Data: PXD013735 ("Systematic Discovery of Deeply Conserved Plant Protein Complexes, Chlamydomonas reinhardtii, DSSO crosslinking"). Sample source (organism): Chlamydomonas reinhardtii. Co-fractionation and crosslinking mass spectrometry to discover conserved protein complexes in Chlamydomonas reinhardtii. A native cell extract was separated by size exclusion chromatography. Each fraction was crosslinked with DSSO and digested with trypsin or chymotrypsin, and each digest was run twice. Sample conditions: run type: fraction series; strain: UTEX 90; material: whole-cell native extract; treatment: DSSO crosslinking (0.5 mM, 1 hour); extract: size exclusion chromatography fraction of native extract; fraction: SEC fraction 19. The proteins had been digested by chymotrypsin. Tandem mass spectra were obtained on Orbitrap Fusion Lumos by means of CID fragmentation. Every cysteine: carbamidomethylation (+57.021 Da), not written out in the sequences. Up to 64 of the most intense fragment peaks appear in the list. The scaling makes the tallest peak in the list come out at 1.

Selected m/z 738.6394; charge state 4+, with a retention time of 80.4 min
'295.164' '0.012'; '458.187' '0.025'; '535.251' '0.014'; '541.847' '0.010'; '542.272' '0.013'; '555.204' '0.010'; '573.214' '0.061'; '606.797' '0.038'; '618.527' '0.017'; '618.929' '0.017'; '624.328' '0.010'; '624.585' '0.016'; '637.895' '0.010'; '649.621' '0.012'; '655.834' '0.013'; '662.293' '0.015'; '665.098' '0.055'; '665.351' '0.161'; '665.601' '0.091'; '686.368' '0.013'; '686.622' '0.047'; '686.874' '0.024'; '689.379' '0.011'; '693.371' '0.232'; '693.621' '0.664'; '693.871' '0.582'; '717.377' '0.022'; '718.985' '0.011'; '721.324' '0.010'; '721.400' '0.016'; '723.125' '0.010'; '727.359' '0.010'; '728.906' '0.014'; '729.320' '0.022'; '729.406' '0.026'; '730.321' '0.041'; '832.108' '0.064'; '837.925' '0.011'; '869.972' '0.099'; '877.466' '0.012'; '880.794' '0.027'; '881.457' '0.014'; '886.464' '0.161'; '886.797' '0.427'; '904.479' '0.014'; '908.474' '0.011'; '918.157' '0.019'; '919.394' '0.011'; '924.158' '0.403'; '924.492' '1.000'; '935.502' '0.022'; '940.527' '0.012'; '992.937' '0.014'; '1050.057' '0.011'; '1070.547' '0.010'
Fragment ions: y2 295.164; y24+++ 908.474; b10++ 542.272; b11++ 606.797; b17++ 904.479; b23+++ 832.108; b24+++ 886.464; b25+++ 924.158; b24+++ isotope 886.797; b25+++ isotope 924.492
Likeliest peptide: DINGREAVEVEPVLKGTKSTLEQYIY
Probability: 90%
Mods: none
Molecular formula: C131H211N33O44
Calculated monoisotopic mass: 2950.5288 Da
Cleavages seen: 7 of 25
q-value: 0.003
Residues whose order the peaks leave open: D1-I2, N3-V10, P12-T17, K18-Q23